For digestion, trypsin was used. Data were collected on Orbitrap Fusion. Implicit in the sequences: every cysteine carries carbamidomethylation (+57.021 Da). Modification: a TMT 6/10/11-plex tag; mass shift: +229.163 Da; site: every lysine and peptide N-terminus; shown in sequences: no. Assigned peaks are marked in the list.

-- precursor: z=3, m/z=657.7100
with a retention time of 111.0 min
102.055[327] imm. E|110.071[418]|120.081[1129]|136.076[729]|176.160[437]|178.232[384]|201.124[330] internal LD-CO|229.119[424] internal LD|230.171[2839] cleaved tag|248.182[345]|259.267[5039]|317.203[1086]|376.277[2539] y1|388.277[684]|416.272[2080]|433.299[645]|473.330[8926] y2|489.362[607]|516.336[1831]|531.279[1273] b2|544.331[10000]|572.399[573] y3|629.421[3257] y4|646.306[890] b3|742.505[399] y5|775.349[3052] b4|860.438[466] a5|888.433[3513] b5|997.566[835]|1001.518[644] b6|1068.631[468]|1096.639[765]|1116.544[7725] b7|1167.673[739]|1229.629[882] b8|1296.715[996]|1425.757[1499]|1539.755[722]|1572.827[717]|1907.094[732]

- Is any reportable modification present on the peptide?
  No, there is none to report.

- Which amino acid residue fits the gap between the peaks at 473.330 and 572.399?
  Taking the difference yields 99.069, in agreement with valine (V), residue mass 99.068.

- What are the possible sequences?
  WDDELLDILGVPK - confident, 99%

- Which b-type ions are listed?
  b2, b3, b4, b5, b6, b7 and b8.

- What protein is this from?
  Glycerol kinase (glpK, P18157), residues 198 to 210.